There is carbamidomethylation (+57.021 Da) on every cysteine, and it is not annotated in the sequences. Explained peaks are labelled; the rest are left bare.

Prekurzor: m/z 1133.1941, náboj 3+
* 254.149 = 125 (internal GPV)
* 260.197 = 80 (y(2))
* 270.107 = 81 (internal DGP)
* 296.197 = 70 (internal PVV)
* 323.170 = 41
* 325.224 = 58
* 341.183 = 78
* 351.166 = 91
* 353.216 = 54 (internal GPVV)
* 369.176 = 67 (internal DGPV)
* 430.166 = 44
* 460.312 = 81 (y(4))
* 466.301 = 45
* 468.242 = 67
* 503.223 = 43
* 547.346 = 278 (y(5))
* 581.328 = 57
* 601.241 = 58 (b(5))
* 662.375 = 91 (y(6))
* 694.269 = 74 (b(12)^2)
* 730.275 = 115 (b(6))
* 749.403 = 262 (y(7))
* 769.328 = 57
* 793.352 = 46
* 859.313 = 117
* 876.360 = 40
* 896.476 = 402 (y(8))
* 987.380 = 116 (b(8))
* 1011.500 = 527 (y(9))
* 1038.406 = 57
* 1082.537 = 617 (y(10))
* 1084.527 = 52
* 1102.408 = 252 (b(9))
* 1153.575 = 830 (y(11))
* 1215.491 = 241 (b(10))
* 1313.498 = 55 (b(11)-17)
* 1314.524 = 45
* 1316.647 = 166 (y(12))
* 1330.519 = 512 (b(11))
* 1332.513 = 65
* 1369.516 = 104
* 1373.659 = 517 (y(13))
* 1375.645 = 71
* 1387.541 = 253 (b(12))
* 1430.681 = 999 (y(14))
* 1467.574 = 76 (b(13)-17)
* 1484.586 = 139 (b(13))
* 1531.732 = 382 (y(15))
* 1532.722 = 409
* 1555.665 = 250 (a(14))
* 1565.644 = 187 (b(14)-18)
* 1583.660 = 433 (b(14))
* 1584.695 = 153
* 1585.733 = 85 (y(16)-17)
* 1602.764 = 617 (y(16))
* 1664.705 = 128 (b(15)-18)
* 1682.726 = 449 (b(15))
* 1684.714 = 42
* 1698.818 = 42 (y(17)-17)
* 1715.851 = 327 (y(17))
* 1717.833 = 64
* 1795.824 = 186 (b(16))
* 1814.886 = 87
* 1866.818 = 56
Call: YEHNGEEQDLDGPVVLATGGYAADFSDSSLLK
Confidence in the match: 0.99
Mods: none
Elemental formula: C148H221N37O55
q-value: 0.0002
Measured neutral mass: 3396.560 Da
Order taken from the database: Y1-G5, E7-Q8, S29-L30, L31-K32

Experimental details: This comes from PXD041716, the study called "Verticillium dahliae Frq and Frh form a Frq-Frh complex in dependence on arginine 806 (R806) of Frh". Source species: Verticillium dahliae JR2. Conditions of this sample: strain: JR2; material: mycelium; medium: simulated xylem medium; time: 2 days; extract: GFP pull-down eluate. Protease used: trypsin. For these measurements the instrument was Q Exactive HF. Processing: isotope clusters collapsed and converted to charge 1; other peaks left as measured.